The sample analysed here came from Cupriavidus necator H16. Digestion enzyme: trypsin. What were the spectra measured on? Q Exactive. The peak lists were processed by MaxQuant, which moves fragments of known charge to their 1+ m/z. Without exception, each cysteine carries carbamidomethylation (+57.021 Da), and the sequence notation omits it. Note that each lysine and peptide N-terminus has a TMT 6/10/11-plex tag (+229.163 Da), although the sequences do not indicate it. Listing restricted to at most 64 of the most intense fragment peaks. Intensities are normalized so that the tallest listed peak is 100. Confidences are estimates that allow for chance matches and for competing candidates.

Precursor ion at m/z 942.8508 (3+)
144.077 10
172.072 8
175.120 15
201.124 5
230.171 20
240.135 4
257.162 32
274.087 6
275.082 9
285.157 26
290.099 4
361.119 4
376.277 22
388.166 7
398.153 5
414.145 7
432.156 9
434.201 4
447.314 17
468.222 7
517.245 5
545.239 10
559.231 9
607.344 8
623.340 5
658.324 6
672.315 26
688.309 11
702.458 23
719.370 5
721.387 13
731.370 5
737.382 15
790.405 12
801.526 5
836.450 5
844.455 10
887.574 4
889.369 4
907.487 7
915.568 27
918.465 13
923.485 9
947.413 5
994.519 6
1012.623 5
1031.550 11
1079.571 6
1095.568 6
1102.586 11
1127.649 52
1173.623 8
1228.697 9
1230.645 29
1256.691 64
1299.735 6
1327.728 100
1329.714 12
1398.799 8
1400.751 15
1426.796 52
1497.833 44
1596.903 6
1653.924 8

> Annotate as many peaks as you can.
b8 (1327.728); b7 (1256.691); b6 (1127.649); b9 (1426.796); b10 (1497.833); y13 (1230.645); b4 (915.568); b2 (702.458); intact tag (230.171); y15 (1400.751); y1 (175.120); y9 (918.465); y8 (790.405); y14 (1329.714); y11 (1102.586); y10 (1031.550); a7 (1228.697); b12 (1653.924); a9 (1398.799); y12 (1173.623); a8 (1299.735); b11 (1596.903); int(LS) (201.124); b3 (801.526); b5 (1012.623); y4 (434.201); a4 (887.574)

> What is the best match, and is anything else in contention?
KDVNPDEAVAVGAAIQGSVLSGDR
Assignment confidence: 0.99

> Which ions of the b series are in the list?
b2, b3, b4, b5, b6, b7, b8, b9, b10, b11 and b12.

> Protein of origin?
Chaperone protein DnaK (dnaK, Q0K757), residues 364 to 387.